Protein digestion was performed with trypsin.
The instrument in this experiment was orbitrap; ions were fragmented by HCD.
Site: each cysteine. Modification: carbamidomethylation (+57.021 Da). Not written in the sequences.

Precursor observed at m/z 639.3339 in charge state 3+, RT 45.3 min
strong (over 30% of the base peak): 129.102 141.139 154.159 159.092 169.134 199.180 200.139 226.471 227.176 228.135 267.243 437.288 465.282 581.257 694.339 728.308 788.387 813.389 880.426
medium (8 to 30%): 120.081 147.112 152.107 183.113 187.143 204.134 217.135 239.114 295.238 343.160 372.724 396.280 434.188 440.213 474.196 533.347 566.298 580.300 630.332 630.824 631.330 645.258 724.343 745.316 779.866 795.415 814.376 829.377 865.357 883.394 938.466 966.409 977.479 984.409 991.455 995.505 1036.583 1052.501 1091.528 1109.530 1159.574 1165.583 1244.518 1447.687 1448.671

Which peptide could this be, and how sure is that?
INIKPQVDQWIFDDGK
Estimated probability: 0.99

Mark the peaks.
120.081,imm(F)
129.102,y_1-H2O+
147.112,y_1+
159.092,imm(W)
200.139,a_2+
204.134,y_2+
228.135,b_2+
343.160,int. QVD
434.188,y_4+
440.213,int. PQVD
581.257,y_5+
694.339,y_6+
724.343,y_12++
788.387,y_13++
880.426,y_7+
991.455,y_8-NH3+
1036.583,b_9+
1447.687,y_12+

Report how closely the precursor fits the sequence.
The error is -2.1 ppm, given a calculated m/z of 639.3353.